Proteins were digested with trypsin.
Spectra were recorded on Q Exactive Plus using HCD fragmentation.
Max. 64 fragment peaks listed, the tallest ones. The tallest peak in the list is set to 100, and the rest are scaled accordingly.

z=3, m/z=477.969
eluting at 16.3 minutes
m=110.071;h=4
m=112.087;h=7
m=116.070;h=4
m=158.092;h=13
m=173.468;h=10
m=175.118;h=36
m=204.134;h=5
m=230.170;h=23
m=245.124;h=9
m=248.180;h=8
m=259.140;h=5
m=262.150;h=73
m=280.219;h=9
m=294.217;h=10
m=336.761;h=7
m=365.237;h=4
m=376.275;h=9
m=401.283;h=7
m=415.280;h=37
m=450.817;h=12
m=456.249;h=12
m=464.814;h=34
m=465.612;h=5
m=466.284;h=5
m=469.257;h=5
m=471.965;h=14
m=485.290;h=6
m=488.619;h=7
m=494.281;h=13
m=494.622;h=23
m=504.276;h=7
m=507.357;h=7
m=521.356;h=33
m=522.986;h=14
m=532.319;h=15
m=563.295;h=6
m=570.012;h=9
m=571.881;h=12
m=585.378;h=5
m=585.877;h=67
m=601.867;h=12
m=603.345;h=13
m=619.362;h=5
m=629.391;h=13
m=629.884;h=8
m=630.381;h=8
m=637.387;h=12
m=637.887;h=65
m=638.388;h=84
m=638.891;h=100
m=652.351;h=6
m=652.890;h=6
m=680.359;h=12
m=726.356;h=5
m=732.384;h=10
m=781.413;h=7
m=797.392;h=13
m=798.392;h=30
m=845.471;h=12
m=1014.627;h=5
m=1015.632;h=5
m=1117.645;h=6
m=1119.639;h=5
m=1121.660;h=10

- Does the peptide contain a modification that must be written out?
  Yes, it is modified: a TMT 6/10/11-plex tag on the N-terminus and a TMT 6/10/11-plex tag on K1.

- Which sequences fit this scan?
  [+229.1629]-K[+229.1629]IEVLESR, 99%

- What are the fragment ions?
  175.118 y1 +R, 262.150 y2 +S, 504.276 y4 +LE, 603.345 y5 +V, 732.384 y6 +E, 845.471 y7 +I, 294.217 b1++ +[+229.1629]-K[+229.1629], 415.280 b3++ +IE, 464.814 b4++ +V, 521.356 b5++ +L, 585.877 b6++ +E, 629.391 b7++ +S, 158.092 y1-NH3, 245.124 y2-NH3, 471.965 precursor-H2O+++, 112.087 immonium R-NH3, 230.170 cleaved tag

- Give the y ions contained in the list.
  y1, y2, y4, y5, y6 and y7.

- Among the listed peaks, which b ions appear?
  b1, b3, b4, b5, b6 and b7.

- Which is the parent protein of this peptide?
  ATP dependent RNA helicase (Dob1)-like protein (CTHT_0001850, G0RZ64, Chaetomium thermophilum), residues 849 to 856.

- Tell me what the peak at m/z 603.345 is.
  m/z 603.345 is assigned as y5, that is, the last 5 residues (VLESR), charge 1+.